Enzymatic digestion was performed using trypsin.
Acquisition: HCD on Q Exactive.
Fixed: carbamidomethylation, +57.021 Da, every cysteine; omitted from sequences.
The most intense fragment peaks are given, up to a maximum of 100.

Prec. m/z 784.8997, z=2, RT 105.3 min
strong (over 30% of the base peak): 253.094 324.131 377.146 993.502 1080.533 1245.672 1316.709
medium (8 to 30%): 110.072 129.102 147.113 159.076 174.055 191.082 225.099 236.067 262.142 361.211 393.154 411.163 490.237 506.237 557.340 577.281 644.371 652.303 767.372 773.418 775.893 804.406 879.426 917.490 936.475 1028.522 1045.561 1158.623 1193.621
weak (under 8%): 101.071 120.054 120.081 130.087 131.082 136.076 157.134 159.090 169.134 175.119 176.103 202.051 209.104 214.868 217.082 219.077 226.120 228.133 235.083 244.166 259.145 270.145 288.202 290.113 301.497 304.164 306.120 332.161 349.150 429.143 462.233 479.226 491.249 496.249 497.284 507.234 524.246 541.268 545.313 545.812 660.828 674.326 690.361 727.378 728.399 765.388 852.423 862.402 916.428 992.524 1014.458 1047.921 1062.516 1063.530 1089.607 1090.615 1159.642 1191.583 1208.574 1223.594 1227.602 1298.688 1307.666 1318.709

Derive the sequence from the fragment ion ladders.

For the precursor at m/z 784.8997 in charge state 2+, the neutral mass is 1567.785 Da.

Reading from the C-terminal end, the y series starts at water plus a proton (19.018):
y1 147.113: +128.095 = K
y2 262.142: +115.029 = D
y3 361.211: +99.069 = V
y5 577.281: +216.070 = a gap consistent with D + T, or E + S
y6 690.361: +113.080 = L/I
y7 804.406: +114.045 = N
y8 917.490: +113.084 = L/I
y9 1045.561: +128.071 = Q
y11 1245.672: +200.111 = a gap consistent with L/I + S, or T + V
y12 1316.709: +71.037 = A
From the final y ion to the whole peptide (MH+): 252.08 = a gap consistent with D + H

In the b series, reading runs from the N-terminus and begins at a proton (1.007):
b2 253.094: +252.087 = a gap consistent with D + H
b3 324.131: +71.037 = A
b4 411.163: +87.032 = S
b5 524.246: +113.083 = L/I
b6 652.303: +128.057 = Q
b7 765.388: +113.085 = L/I
b8 879.426: +114.038 = N
b9 992.524: +113.098 = L/I
b 1307.666: +315.142 = an unassigned stretch
From the final b ion to the whole peptide (MH+ minus water): 243.12 = a gap consistent with D + K, or G + W, or R + S

Reading, N- to C-terminus: <252.087>ASLQLNL<216.070>VDK (unresolved stretches are given as masses). L stands for leucine or isoleucine, which have the same mass.

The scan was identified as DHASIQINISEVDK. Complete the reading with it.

252.087 = DH (calculated 252.086)
216.070 = SE (calculated 216.075)
Calculated mass 1567.784 Da; observed 1567.785 Da.

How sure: 0.99
Fragment assignments:
ion	m/z
Q immonium	101.071
H immonium	110.072
y1-H2O	129.102
y1-NH3	130.087
internal-AS-CO	131.082
y1	147.113
internal-AS	159.076
internal-HA	209.104
internal-SE	217.082
a2	225.099
internal-IN	228.133
b2-H2O	235.083
b2	253.094
y2	262.142
b3-H2O	306.120
b3	324.131
y3	361.211
b4-H2O	393.154
b4	411.163
a5	496.249
b5-H2O	506.237
b5	524.246
y5	577.281
b6	652.303
y6	690.361
y13++	727.378
b7	765.388
p-H2O++	775.893
y7	804.406
b8-NH3	862.402
b8	879.426
y8	917.490
b9	992.524
y9-NH3	1028.522
y9	1045.561
b10-NH3	1062.516
y10	1158.623
b11-NH3	1191.583
b11	1208.574
y11	1245.672
y12-H2O	1298.688
b12	1307.666
y12	1316.709